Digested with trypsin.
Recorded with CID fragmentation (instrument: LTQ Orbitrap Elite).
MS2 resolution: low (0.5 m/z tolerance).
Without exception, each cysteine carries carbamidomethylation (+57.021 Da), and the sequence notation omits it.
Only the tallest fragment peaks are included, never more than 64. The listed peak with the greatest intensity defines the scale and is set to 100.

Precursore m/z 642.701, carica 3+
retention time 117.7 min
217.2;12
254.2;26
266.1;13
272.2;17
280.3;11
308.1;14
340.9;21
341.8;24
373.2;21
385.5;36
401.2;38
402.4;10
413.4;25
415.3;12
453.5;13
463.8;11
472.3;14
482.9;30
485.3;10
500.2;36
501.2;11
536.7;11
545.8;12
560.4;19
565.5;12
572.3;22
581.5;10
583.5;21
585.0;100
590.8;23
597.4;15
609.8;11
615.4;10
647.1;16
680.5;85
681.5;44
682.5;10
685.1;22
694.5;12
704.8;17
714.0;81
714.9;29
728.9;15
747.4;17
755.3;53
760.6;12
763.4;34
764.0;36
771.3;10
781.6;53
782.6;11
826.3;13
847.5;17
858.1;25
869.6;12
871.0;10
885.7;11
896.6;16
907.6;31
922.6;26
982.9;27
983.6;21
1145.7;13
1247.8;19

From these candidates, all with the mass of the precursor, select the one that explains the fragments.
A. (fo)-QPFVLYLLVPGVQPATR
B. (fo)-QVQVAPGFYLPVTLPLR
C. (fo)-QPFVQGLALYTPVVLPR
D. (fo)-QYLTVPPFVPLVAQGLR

Answer C: (fo)-QPFVQGLALYTPVVLPR. b and y ions with a match: 8 for A, 5 for B, 17 for C and 4 for D.

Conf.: 90%
What each peak is: 272.2 is y2+ | 385.5 is y3+ | 583.5 is y5+ | 680.5 is y6+ | 340.9 is y6++ | 781.6 is y7+ | 714.0 is y13++ | 763.4 is y14++ | 885.7 is y16++ | 254.2 is b2+ | 401.2 is b3+ | 500.2 is b4+ | 869.6 is b8+ | 1145.7 is b10+ | 482.9 is b9-H2O++ | 373.2 is a3+ | 501.2 is b4+ 13C | 681.5 is y6+ 13C | 782.6 is y7+ 13C